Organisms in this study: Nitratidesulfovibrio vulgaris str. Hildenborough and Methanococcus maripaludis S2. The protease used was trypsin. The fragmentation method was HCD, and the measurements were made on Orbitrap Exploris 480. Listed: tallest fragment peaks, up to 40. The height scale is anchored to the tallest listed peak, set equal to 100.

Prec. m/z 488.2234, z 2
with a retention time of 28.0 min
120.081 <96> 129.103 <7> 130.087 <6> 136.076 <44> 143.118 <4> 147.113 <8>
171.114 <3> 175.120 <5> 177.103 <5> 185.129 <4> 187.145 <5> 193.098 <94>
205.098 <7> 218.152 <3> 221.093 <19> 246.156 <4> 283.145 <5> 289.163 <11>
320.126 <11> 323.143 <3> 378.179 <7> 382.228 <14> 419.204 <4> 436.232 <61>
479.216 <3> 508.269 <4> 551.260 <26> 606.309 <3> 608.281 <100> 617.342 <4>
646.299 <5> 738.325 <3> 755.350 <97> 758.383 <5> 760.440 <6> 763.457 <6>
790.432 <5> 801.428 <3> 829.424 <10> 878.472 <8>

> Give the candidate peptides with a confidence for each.
GYFGDFGGR, confident

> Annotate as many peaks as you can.
- imm. F, 120.081
- imm. Y, 136.076
- y1, 175.120
- FG-CO internal, 177.103
- a2, 193.098
- FG internal, 205.098
- b2, 221.093
- y3, 289.163
- FGD internal, 320.126
- y7^2+, 378.179
- y4-NH3, 419.204
- y4, 436.232
- p-H2O^2+, 479.216
- y5, 551.260
- y6, 608.281
- y7-NH3, 738.325
- y7, 755.350